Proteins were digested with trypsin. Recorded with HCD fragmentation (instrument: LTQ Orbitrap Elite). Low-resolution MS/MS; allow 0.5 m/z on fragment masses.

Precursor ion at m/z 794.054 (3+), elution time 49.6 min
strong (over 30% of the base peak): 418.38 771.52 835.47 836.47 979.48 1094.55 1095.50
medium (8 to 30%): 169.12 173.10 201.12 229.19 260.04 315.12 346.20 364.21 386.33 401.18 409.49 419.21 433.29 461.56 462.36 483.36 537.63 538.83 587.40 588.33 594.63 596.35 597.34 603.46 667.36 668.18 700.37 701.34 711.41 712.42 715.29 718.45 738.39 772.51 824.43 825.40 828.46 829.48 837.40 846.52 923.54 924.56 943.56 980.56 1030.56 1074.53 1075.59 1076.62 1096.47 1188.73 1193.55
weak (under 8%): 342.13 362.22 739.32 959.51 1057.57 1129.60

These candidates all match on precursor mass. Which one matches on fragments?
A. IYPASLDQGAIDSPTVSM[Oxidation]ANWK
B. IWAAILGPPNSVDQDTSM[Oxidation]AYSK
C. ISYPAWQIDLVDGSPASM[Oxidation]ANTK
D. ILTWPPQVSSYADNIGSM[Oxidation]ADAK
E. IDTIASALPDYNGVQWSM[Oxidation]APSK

C - ISYPAWQIDLVDGSPASM[Oxidation]ANTK. Matches (b and y ions) = 4 for A, 2 for B, 19 for C, 3 for D and 3 for E.

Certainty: 99%
Peak labels: [(201.12, "b2"), (346.20, "b3-H2O"), (362.22, "y3"), (364.21, "b3"), (418.38, "y8^2"), (433.29, "y4"), (667.36, "y6"), (668.18, "y6 isotope"), (700.37, "b6-H2O"), (711.41, "y14^2"), (718.45, "b6"), (738.39, "y7"), (828.46, "b7-H2O"), (835.47, "y8"), (836.47, "y8 isotope"), (846.52, "b7"), (959.51, "b8"), (979.48, "y10"), (980.56, "y10 isotope"), (1057.57, "b9-NH3"), (1074.53, "b9"), (1075.59, "b9 isotope"), (1094.55, "y11"), (1095.50, "y11 isotope"), (1193.55, "y12")]